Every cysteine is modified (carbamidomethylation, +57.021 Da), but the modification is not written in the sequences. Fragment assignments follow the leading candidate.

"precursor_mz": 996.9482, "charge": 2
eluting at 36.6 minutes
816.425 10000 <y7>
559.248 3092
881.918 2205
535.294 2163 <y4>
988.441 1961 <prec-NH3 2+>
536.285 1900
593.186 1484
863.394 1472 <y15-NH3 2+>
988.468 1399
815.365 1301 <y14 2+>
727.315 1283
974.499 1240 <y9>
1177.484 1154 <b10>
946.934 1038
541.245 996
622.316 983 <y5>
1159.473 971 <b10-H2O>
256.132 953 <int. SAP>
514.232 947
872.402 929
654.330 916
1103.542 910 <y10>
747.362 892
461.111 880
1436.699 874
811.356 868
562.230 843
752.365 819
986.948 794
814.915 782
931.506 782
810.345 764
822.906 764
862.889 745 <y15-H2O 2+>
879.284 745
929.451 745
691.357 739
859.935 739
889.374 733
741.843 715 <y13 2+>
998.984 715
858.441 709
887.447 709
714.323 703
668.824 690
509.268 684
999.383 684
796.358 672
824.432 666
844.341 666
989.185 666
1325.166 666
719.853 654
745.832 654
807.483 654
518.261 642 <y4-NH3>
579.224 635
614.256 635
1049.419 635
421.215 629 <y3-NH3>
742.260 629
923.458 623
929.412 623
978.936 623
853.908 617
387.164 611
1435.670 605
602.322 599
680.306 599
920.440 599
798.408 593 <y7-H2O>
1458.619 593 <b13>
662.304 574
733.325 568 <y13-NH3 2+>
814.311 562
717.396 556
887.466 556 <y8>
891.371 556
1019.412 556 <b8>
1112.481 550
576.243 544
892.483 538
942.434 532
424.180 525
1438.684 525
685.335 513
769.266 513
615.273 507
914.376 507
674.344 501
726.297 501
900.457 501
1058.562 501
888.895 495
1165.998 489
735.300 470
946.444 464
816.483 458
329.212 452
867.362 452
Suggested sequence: SYLM[Oxidation]TN[Deamidated]YESAPPSPQYK (strong)
Mass error: -0.2 ppm; Explained intensity: 32%; Bond coverage: 8 of 16; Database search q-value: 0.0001; Protein: Gamma-glutamylcyclotransferase (GGCT, O75223); Protein positions: 124-140; Residues whose order the peaks leave open: S1-L3, T5-Y7, P14-K17

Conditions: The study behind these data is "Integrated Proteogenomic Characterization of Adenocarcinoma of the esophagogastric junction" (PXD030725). The origin of the sample is Homo sapiens. Sample conditions: material: esophagogastric junction tissue. Proteins were proteolysed with trypsin. Analysis was carried out on autoflex.